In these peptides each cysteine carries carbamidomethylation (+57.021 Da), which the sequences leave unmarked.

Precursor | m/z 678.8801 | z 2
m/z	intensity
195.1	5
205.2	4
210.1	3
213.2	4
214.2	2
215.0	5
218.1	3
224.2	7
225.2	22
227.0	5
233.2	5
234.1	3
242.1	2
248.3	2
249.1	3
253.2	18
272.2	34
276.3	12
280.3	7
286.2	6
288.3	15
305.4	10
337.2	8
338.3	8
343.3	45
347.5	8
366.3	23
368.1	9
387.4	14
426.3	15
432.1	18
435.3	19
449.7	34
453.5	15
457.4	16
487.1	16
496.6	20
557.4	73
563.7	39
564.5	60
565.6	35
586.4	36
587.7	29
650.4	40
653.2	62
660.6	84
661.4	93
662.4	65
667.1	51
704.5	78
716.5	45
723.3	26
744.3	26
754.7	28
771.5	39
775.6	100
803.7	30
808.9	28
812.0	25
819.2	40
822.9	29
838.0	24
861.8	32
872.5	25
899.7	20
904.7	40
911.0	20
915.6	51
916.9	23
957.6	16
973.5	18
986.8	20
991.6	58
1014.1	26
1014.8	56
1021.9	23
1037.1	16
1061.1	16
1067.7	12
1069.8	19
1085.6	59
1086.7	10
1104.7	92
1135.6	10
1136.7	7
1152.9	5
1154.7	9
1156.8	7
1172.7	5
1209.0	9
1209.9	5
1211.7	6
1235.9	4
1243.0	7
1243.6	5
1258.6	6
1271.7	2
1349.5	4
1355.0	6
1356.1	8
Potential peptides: {"[Delta:H(2)C(2)]-LLLSEAFDVAPR": 0.85}
Calculated mass: 1355.7449 Da
Explained intensity: 38%
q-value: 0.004
Residues the ladder does not order: L1-L2, P11-R12
Assigned peaks: y7 (775.6), y10 (1104.7), y6 (704.5), y5 (557.4), b5-H2O (564.5), b10 (1085.6), y9 (991.6), b9 (1014.8), b8 (915.6), y3 (343.3), y8 (904.7), y2 (272.2), b3 (366.3), a2 (225.2), y9++ (496.6), b4-H2O (435.3), y9-H2O (973.5), b2 (253.2), b4 (453.5), b10-H2O (1067.7), b10 isotope (1086.7), a3 (338.3)

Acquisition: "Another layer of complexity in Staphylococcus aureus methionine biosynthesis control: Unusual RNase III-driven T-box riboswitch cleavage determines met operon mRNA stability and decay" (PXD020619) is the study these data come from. The sample is from Staphylococcus aureus subsp. aureus str. Newman. Digestion: trypsin. Expect fragment mass errors of up to 0.5 m/z.